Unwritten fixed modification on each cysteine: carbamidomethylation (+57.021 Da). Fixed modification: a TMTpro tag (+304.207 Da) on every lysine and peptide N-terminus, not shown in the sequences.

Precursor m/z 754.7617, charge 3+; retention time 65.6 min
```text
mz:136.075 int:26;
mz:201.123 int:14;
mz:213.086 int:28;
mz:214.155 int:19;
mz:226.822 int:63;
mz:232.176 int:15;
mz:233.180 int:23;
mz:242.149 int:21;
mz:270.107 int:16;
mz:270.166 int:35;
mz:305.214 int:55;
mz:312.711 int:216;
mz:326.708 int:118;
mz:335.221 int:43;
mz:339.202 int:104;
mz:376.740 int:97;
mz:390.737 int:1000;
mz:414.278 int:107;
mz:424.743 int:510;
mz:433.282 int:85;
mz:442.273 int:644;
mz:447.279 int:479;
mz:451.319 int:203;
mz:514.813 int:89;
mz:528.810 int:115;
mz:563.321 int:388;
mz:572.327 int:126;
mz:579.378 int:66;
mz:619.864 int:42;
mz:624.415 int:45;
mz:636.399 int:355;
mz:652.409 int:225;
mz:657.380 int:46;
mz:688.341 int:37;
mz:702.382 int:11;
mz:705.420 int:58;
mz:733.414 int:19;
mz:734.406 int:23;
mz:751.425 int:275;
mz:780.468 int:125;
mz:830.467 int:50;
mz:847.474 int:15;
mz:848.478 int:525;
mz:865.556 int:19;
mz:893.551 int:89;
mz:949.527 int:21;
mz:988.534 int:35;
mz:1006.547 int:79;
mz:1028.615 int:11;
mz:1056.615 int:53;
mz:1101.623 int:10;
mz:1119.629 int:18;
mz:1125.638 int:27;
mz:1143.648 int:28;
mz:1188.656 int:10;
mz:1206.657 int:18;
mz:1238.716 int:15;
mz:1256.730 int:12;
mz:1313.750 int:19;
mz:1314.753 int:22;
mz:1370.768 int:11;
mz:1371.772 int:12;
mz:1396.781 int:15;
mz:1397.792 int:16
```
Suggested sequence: HPLQLYSLGTPN(deam)GQK
Confidence: 0.99
Precursor mass error: -1.4 ppm
Explained intensity: 89%
Cleavages seen: 14 of 14
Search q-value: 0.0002
Precursor neutral mass: 2261.263 Da
Stretches of unproven order: none
Fragment ions:
| m/z | ion |
|---|---|
| 136.08 | imm. Y |
| 201.12 | int(SL) |
| 213.09 | int(PN(deam)) |
| 214.16 | int(LQ-28) |
| 242.15 | int(LQ) |
| 270.11 | int(PN(deam)G) |
| 270.17 | b2^2 |
| 305.21 | intact tag |
| 326.71 | b3^2 |
| 339.20 | int(PLQ) |
| 390.74 | b4^2 |
| 414.28 | a1 |
| 424.74 | y5^2 |
| 442.27 | b1 |
| 447.28 | b5^2 |
| 451.32 | y1 |
| 528.81 | b6^2 |
| 563.32 | b7-18^2 |
| 572.33 | b7^2 |
| 579.38 | y2 |
| 619.86 | b8-18^2 |
| 624.42 | a3 |
| 636.40 | y3 |
| 652.41 | b3 |
| 657.38 | b9^2 |
| 702.38 | int(PLQLYS) |
| 733.41 | y4-18 |
| 734.41 | y4-17 |
| 751.43 | y4 |
| 780.47 | b4 |
| 848.48 | y5 |
| 865.56 | a5 |
| 893.55 | b5 |
| 949.53 | y6 |
| 988.53 | y7-18 |
| 1006.55 | y7 |
| 1028.62 | a6 |
| 1056.62 | b6 |
| 1101.62 | y8-18 |
| 1119.63 | y8 |
| 1125.64 | b7-18 |
| 1143.65 | b7 |
| 1188.66 | y9-18 |
| 1206.66 | y9 |
| 1238.72 | b8-18 |
| 1256.73 | b8 |
| 1313.75 | b9 |
| 1314.75 | b9 M+1 |
| 1396.78 | b10-18 |
| 1397.79 | b10-18 M+1 |

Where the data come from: Protein digestion was performed with trypsin. Mass spectrometer: Orbitrap Fusion Lumos.